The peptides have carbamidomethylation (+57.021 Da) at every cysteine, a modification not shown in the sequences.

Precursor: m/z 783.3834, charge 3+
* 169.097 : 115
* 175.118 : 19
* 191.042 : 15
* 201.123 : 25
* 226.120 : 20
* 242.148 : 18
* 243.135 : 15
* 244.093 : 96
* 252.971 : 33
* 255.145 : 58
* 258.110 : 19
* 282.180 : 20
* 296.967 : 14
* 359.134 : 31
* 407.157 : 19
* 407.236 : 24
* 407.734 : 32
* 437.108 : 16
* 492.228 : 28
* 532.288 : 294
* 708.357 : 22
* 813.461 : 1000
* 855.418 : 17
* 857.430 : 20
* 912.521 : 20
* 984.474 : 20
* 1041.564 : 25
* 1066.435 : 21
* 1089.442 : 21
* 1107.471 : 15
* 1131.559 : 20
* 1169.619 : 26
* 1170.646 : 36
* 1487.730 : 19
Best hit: DGWESLCAFLGAEVPAIPYPR
Assignment confidence: 0.90
Modified residues: only the fixed ones; Elemental formula: C108H158N26O31S; Calculated mass: 2347.1307 Da; Precursor error: -1.0 ppm; Backbone bonds with an ion: 8 of 20; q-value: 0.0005; From protein: Sulfotransferase (NEMVEDRAFT_v1g187335, A7S9S8); Location: 167-187; Residues the ladder does not order: D1-W3, E4-F9, G11-A12, P15-I17, P18-P20
Ions assigned:
  813.461 y(7)
  532.288 y(4)
  169.097 PA internal
  255.145 y(2)-NH3
  359.134 b(3)
  492.228 LCAF internal
  1169.619 y(11)
  201.123 SL internal
  1041.564 y(9)
  407.236 y(7)++
  1066.435 b(9)
  912.521 y(8)
  282.180 PAI internal
  258.110 GAE internal
  175.118 y(1)
  242.148 LGA internal

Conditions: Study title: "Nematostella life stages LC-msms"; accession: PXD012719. Origin (species): Nematostella vectensis. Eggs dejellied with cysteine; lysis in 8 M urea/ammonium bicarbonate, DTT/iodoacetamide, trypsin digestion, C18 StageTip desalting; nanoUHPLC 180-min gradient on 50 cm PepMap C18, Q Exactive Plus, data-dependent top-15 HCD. Digestion was done with trypsin. These are deconvoluted peaks, so an ion of higher charge, the precursor included, can appear at its 1+ m/z.